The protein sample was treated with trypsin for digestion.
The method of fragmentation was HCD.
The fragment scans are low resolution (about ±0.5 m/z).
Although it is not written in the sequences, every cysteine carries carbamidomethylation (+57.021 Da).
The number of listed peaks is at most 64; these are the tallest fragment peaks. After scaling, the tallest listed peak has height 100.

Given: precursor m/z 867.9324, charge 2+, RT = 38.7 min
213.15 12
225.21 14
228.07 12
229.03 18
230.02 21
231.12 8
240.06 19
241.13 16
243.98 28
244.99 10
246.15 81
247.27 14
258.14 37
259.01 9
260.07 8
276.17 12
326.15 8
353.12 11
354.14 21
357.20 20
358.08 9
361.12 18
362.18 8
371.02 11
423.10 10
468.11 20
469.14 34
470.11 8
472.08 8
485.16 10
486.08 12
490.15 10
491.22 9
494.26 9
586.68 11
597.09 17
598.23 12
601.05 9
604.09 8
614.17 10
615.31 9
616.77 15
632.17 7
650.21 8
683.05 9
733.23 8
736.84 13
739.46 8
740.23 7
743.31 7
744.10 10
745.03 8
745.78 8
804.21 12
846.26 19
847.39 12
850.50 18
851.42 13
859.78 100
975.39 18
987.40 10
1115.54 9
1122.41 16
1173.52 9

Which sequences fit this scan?
QELDQFKNELEDVK (0.99)

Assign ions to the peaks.
y2: 246.15
y3: 361.12
y4: 490.15
y7: 846.26
y11^2: 683.05
y12^2: 739.46
b2: 258.14
b3: 371.02
b4: 486.08
b5: 614.17
y2-18: 228.07
y2-17: 229.03
y4-18: 472.08
b2-18: 240.06
b3-18: 353.12
b3-17: 354.14
b4-18: 468.11
b4-17: 469.14
b5-17: 597.09
b6-18: 743.31
b9-17: 1115.54
a2: 230.02
a6: 733.23
precursor-17^2: 859.78
b4-17 M+1: 470.11
y7 M+1: 847.39

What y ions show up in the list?
y2, y3, y4, y7, y11 and y12.

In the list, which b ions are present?
b2, b3, b4 and b5.

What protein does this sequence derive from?
Trifunctional nucleotide phosphoesterase protein YfkN (yfkN, O34313), residues 961 to 974.

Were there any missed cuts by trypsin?
1, C-terminal to K7.